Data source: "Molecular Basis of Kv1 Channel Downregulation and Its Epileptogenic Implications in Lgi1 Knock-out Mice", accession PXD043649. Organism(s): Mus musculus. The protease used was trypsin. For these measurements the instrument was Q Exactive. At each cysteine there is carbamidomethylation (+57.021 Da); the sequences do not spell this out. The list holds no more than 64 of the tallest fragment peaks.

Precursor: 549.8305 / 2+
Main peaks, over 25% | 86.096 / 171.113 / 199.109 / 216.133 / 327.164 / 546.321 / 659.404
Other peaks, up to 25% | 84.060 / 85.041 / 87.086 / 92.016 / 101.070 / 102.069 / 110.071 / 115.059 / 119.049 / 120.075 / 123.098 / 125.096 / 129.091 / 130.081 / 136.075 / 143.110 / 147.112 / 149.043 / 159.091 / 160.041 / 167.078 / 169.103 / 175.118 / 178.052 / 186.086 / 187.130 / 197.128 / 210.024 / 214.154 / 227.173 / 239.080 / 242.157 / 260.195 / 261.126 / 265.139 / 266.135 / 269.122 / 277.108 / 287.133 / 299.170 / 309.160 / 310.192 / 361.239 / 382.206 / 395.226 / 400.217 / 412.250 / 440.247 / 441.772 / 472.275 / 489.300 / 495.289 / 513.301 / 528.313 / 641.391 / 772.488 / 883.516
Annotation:
ion	m/z
y1	147.112
y2	260.195
y3	361.239
y4	489.300
y5	546.321
y6	659.404
y7	772.488
b2	199.109
b3	327.164
b4	440.247
y4-NH3	472.275
y5-H2O	528.313
y6-H2O	641.391
y8-NH3	883.516
y8-H2O²⁺	441.772
a2	171.113
a3	299.170
a4	412.250
int GQ	186.086
int IL	227.173
int GQT-H2O	269.122
int GQT	287.133
int LGQT	400.217
imm L/I	86.096
imm Q	101.070
Potential peptides:
1. [Formyl]-GLQILGQTLK [probable]
Modified residues: formylation on the N-terminus; Molecular formula: C49H87N13O15; Explained intensity: 70%; Bonds covered: 8 of 9; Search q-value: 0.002; Stretches of unproven order: G1-L2